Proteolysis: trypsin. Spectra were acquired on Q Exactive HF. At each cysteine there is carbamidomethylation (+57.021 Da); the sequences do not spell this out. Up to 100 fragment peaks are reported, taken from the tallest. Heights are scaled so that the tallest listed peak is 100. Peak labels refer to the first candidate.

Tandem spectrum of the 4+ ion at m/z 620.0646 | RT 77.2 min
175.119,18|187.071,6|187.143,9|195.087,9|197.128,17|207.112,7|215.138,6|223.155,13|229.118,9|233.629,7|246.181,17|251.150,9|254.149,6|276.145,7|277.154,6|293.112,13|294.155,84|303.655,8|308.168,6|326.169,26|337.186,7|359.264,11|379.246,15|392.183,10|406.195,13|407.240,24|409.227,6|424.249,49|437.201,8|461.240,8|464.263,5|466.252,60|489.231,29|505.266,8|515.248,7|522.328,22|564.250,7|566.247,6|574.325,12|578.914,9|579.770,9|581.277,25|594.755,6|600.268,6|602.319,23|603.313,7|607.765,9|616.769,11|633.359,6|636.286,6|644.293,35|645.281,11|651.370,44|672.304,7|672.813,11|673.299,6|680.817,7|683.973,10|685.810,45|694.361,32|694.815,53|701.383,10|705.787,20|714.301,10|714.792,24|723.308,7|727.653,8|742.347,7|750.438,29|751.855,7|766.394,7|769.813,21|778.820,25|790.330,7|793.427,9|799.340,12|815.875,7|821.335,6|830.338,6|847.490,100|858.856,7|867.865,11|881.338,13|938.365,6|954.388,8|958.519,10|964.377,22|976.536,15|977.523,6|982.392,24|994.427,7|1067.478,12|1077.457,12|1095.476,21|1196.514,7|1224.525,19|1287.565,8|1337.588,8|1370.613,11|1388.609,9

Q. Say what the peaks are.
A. 187.143 int(TL-CO), 195.087 int(GH), 197.128 int(PV), 215.138 int(TL), 223.155 int(HI-CO), 229.118 int(VE), 246.181 y2, 251.150 int(HI), 276.145 b3-H2O, 277.154 int(YL), 293.112 int(EY), 294.155 b3, 326.169 int(EPV), 359.264 y3, 379.246 a4, 392.183 int(VEY), 406.195 int(EYL), 407.240 b4, 424.249 y7++, 464.263 b5, 489.231 int(PVEY), 505.266 int(VEYL), 515.248 b9++, 522.328 y4, 579.770 b10++, 602.319 int(PVEYL), 633.359 y5-H2O, 644.293 b11++, 651.370 y5, 685.810 b12-H2O++, 694.815 b12++, 701.383 int(PVEYLV), 742.347 b13-H2O++, 750.438 y6, 815.875 b14++, 847.490 y7, 958.519 y8-H2O, 976.536 y8, 1287.565 b11, 1370.613 b12-H2O

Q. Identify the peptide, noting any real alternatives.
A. VGHIGMYRDEETLEPVEYLVK
Match probability: 0.99

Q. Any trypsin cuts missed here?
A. 1, on the C-terminal side of R8.

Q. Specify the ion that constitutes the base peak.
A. The ion observed at m/z 847.490 is y7. It represents the last 7 residues (PVEYLVK), charge 1+.

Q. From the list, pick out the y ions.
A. y2, y3, y4, y5, y6, y7 and y8.

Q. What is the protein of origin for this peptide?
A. Uracil phosphoribosyltransferase (upp, Q8DST6), residues 97 to 117.